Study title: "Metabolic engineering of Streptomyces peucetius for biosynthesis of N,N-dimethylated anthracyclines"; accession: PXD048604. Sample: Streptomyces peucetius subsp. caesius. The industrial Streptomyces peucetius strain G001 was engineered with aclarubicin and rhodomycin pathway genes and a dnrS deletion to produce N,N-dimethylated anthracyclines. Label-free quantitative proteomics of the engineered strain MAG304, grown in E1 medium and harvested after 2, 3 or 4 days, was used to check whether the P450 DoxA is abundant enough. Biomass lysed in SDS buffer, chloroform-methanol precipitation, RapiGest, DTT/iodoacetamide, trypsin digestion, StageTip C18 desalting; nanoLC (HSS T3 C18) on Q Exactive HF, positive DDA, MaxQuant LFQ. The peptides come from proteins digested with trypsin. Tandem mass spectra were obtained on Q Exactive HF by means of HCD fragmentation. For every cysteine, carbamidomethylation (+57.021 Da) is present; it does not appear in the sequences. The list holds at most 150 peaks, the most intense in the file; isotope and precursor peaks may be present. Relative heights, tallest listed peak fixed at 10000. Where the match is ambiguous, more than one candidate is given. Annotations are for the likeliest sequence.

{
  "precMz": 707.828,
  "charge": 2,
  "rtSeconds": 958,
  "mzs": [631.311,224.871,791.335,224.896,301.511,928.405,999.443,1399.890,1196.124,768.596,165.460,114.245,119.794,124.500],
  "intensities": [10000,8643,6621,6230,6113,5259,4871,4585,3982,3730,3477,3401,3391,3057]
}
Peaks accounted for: 631.311: y(6), 791.335: y(7), 928.405: y(8), 999.443: y(9)
Leading candidate: TGTGVAHCPSSNAR
Probability correct: 0.90
Mods: only the fixed ones; Monoisotopic mass: 1413.6419 Da; Backbone bonds with an ion: 4 of 13; From protein: 8-oxoguanine deaminase (OGH68_30125, A0ABY6IE61); Protein's organism: Streptomyces peucetius; Residues whose order the peaks leave open: T1-V5, P9-R14